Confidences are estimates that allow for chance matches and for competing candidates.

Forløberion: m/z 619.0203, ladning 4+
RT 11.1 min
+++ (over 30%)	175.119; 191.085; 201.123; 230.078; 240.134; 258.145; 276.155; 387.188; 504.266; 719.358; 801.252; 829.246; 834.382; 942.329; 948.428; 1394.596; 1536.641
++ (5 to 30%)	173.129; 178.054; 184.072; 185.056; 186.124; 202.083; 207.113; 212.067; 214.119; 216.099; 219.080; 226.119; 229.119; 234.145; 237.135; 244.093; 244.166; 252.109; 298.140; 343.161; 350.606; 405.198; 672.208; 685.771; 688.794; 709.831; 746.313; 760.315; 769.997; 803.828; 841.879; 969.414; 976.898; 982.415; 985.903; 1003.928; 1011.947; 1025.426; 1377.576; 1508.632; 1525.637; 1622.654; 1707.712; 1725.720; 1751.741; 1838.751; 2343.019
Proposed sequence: MSSQNNEIINNNKNDTNVEEK + a calcium ion in place of two protons (+37.947 Da) (site open), 90%
Species: Plasmodium falciparum
Assigned peaks:
y2: 276.155
y3: 405.198
y4: 504.266
y6: 719.358
y7: 834.382
y8: 948.428
y12(2+): 709.831
b2: 219.080
b7: 829.246
b8: 942.329
b13: 1525.637
y2-H2O: 258.145
y3-H2O: 387.188
y17-NH3(2+): 1011.947
b14-NH3: 1622.654
b17-NH3(2+): 976.898
a2: 191.085
a7: 801.252
internal-NV-CO: 186.124
internal-VE-CO: 201.123
internal-ND-CO: 202.083
internal-NV: 214.119
internal-SQ: 216.099
internal-VE: 229.119
internal-ND: 230.078
internal-NVE: 343.161

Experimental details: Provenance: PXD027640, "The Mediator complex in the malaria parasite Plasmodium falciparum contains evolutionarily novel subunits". Taxonomy: Plasmodium falciparum 3D7. Recorded for this sample: strain: 3D7; genotype: PfMed31 HA-tagged; treatment: bait: PfMed31-HA. The protein sample was treated with trypsin for digestion. Spectra from Q Exactive.